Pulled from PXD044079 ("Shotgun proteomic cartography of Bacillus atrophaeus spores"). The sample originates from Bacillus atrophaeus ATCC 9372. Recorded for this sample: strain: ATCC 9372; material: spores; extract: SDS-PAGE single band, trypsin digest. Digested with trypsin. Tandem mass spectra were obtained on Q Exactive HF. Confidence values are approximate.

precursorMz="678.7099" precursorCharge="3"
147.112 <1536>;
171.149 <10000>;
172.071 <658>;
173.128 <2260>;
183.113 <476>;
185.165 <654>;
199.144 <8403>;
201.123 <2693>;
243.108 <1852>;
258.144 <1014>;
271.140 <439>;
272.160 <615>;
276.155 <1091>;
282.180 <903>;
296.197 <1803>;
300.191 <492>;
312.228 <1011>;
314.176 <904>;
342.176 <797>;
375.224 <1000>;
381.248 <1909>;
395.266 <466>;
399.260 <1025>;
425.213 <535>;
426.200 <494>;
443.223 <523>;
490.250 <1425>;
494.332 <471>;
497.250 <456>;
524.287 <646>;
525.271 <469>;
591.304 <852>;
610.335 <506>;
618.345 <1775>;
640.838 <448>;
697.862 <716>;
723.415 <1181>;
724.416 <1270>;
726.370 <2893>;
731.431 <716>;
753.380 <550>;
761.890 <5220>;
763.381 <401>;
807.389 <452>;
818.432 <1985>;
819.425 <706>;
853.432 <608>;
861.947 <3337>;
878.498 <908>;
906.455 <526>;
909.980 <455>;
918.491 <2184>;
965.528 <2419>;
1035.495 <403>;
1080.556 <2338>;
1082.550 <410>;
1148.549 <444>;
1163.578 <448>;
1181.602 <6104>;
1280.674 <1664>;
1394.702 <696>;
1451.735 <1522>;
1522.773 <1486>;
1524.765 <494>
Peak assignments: 171.149 -> a2; 199.144 -> b2; 1181.602 -> y10; 761.890 -> y14(2+); 861.947 -> y16(2+); 726.370 -> y13(2+); 201.123 -> internal IS; 965.528 -> y8; 1080.556 -> y9; 173.128 -> internal IS-CO; 918.491 -> y17(2+); 818.432 -> y15(2+); 381.248 -> b4-H2O; 243.108 -> internal AGN; 618.345 -> y5; 1280.674 -> y11; 147.112 -> y1; 1451.735 -> y13; 1522.773 -> y14; 490.250 -> y4; 276.155 -> y2; 399.260 -> b4; 258.144 -> y2-H2O; 312.228 -> b3; 375.224 -> y3; 878.498 -> y7; 282.180 -> internal VIS-H2O; 591.304 -> y10(2+); 342.176 -> internal AGNV; 697.862 -> y12(2+); 731.431 -> y6; 1394.702 -> y12; 172.071 -> internal GN; 272.160 -> internal SIA; 853.432 -> y16-NH3(2+); 753.380 -> y14-NH3(2+); 300.191 -> internal VIS; 183.113 -> internal IS-H2O; 494.332 -> b5-H2O; 909.980 -> y17-NH3(2+); 640.838 -> y11(2+); 271.140 -> internal GNV
Candidate sequences:
  VVISIAGNVTDSFIKDVEK - very strong, 99%
Modifications: none; Elemental formula: C91H152N22O30; Theoretical neutral mass: 2033.1045 Da; Organism: Bacillus atrophaeus; Neutral mass: 2033.108 Da; Residues the ladder does not order: none